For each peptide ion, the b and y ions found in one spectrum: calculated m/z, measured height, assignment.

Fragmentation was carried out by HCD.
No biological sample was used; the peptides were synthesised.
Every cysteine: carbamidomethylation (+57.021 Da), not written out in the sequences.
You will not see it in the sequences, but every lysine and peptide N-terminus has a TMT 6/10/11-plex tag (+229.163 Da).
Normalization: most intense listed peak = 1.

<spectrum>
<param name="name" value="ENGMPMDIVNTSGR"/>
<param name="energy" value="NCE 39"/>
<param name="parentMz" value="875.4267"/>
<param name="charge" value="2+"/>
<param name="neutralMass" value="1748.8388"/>
<mass_to_charge>175.119 232.140 319.172 359.213 420.220 473.256 530.277 534.263 633.331 661.318 746.416 1004.438 1089.536 1216.590 1277.598 1391.641</mass_to_charge>
<height>0.27 0.05 0.10 0.43 0.13 0.23 0.64 0.08 0.76 0.98 1.00 0.88 0.65 0.07 0.09 0.21</height>
<ion>"y1" "y2" "y3" "b1" "y4" "b2" "b3" "y5" "y6" "b4" "y7" "b7" "y10" "b9" "y12" "y13"</ion>
</spectrum>

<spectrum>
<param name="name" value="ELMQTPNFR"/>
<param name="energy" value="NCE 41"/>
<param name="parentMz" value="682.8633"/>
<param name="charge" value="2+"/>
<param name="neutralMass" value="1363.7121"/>
<mass_to_charge>175.119 322.187 359.213 436.230 447.219 472.297 533.283 603.337 634.331 731.396 762.389 832.444 893.430 1006.514 1043.539</mass_to_charge>
<height>0.66 0.20 1.00 0.03 0.02 0.90 0.46 0.88 0.13 0.76 0.13 0.38 0.20 0.35 0.07</height>
<ion>"y1" "y2" "b1" "y3" "y7^2" "b2" "y4" "b3" "y5" "b4" "y6" "b5" "y7" "y8" "b7"</ion>
</spectrum>

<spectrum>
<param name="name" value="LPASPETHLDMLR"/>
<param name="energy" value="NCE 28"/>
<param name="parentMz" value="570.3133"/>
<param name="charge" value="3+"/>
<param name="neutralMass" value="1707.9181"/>
<mass_to_charge>175.119 288.203 343.254 392.710 419.243 443.234 507.755 511.344 531.793 534.270 556.282 588.335 598.376 599.798 645.848 647.354 683.843 711.368 767.910 784.413 824.472 885.461 925.519 1014.504 1111.556 1198.589</mass_to_charge>
<height>0.22 0.02 0.47 0.62 0.31 0.79 0.03 0.27 0.49 0.62 0.84 0.30 1.00 0.10 0.35 0.88 0.34 0.12 0.05 0.38 0.50 0.25 0.32 0.12 0.10 0.03</height>
<ion>"y1" "y2" "b1" "y6^2" "y3" "y7^2" "y8^2" "b3" "b8^2" "y4" "y9^2" "b9^2" "b4" "y10^2" "b10^2" "y5" "y12^2" "b11^2" "b12^2" "y6" "b6" "y7" "b7" "y8" "y9" "y10"</ion>
</spectrum>

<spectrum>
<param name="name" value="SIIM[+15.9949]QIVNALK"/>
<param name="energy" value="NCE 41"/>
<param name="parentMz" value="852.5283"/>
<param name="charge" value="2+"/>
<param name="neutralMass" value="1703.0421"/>
<mass_to_charge>317.202 376.276 430.286 489.360 543.370 560.397 674.440 690.406 773.508 818.464 886.592 1014.651</mass_to_charge>
<height>0.90 0.88 1.00 0.39 0.70 0.28 0.52 0.17 0.42 0.17 0.22 0.19</height>
<ion>"b1" "y1" "b2" "y2" "b3" "y3" "y4" "b4" "y5" "b5" "y6" "y7"</ion>
</spectrum>

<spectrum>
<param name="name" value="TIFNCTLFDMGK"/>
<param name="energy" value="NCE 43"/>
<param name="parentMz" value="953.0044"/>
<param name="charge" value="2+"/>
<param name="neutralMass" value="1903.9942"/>
<mass_to_charge>331.218 376.276 433.297 444.302 564.338 591.370 679.365 705.413 826.433 865.444 939.517 966.492 1040.565 1079.576 1200.595 1226.644 1314.638 1341.671 1461.707</mass_to_charge>
<height>1.00 0.20 0.33 0.52 0.48 0.24 0.16 0.19 0.14 0.11 0.10 0.10 0.04 0.05 0.02 0.01 0.02 0.07 0.02</height>
<ion>"b1" "y1" "y2" "b2" "y3" "b3" "y4" "b4" "y5" "b5" "y6" "b6" "y7" "b7" "y8" "b8" "y9" "b9" "y10"</ion>
</spectrum>

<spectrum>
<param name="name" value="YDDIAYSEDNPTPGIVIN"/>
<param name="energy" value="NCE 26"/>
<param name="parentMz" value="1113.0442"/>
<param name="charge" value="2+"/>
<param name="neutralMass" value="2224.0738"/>
<mass_to_charge>133.061 246.145 345.213 458.297 508.260 612.372 623.287 713.419 736.371 807.409 810.472 924.515 970.472 1057.504 1186.547 1255.616 1301.573 1415.616 1613.717</mass_to_charge>
<height>0.04 0.08 0.08 0.01 0.03 1.00 0.07 0.02 0.10 0.20 0.16 0.02 0.24 0.06 0.05 0.01 0.11 0.23 0.18</height>
<ion>"y1" "y2" "y3" "y4" "b2" "y6" "b3" "y7" "b4" "b5" "y8" "y9" "b6" "b7" "b8" "y12" "b9" "b10" "b12"</ion>
</spectrum>